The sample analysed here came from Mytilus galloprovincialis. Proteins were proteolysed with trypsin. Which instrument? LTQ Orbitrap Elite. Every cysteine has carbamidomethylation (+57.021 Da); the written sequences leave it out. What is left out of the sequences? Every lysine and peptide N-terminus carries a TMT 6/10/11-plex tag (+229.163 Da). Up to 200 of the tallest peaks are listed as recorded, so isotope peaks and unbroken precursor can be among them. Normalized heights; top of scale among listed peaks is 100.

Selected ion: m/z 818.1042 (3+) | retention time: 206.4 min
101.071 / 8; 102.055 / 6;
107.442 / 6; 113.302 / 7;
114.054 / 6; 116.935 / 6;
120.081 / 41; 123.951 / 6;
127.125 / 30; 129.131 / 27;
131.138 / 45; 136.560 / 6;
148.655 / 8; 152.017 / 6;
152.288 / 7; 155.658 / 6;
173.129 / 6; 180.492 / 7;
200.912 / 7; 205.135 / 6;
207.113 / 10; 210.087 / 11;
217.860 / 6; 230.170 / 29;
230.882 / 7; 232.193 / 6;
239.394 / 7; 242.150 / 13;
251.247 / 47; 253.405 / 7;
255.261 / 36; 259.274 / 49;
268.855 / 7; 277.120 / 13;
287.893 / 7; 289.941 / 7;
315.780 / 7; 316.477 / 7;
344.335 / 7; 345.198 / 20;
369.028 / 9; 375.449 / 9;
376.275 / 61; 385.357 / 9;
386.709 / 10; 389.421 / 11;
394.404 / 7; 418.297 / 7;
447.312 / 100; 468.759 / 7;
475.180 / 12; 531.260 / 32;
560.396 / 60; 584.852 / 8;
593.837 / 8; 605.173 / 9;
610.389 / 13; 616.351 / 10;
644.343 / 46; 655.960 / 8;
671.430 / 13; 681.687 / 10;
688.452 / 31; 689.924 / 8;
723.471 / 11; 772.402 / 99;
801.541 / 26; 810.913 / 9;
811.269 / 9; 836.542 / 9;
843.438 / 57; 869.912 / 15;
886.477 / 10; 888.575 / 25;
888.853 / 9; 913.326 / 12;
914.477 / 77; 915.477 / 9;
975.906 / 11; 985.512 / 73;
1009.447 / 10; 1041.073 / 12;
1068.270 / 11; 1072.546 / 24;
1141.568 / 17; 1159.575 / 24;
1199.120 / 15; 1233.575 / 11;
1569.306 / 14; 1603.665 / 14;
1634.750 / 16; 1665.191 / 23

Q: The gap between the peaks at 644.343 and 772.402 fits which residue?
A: Peak-to-peak difference 128.059; matches glutamine (Q), residue mass 128.059.

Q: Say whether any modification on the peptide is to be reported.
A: Yes, deamidation on N1.

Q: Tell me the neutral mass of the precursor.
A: 2451.291 Da, which is the difference m/z − 1.00728 multiplied by 3.

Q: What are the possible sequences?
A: N(deam)GELQAAASSFEESLQIAK (near certain)

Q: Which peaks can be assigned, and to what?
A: 101.071 immonium Q | 102.055 immonium E | 120.081 immonium F | 127.125 tag reporter | 129.131 tag reporter | 131.138 tag reporter | 230.170 tag ion | 242.150 internal LQ | 277.120 internal FE | 345.198 b(1) | 376.275 y(1) | 447.312 y(2) | 531.260 b(3) | 560.396 y(3) | 616.351 a(4) | 644.343 b(4) | 671.430 y(4)-NH3 | 688.452 y(4) | 772.402 b(5) | 801.541 y(5) | 843.438 b(6) | 886.477 a(7) | 888.575 y(6) | 914.477 b(7) | 915.477 b(7)+i | 985.512 b(8) | 1072.546 b(9) | 1141.568 b(10)-H2O | 1159.575 b(10)

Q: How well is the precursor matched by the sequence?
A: Theory gives m/z 818.1039; the error is then +0.4 ppm.